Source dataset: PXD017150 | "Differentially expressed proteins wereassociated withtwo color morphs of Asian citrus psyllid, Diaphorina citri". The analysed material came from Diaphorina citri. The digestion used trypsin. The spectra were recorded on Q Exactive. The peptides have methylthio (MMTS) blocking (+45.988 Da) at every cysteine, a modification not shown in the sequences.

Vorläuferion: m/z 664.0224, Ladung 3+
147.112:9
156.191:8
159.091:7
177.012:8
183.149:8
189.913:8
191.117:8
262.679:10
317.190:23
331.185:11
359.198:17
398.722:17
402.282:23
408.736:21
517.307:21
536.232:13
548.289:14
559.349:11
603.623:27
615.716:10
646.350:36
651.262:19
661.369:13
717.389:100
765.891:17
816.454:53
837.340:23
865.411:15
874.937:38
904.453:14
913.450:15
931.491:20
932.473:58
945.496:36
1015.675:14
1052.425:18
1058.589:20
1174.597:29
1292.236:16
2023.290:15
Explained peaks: 147.112 -> y1 | 402.282 -> y3 | 517.307 -> y4 | 646.350 -> y5 | 717.389 -> y6 | 359.198 -> y6^2+ | 816.454 -> y7 | 408.736 -> y7^2+ | 945.496 -> y8 | 1058.589 -> y9 | 765.891 -> y13^2+ | 874.937 -> y15^2+ | 931.491 -> y16^2+ | 932.473 -> b8 | 1174.597 -> b10
Top hit: KLAFVEDELEVAEDRVK 0.99
Molecular formula: C88H144N22O30; Precursor mass error: +1.8 ppm; Bond coverage: 11 of 16; Source protein: Tropomyosin-1 isoform X1 (LOC103507752, A0A1S4EA30); Location: 168-184; Neutral mass: 1989.045 Da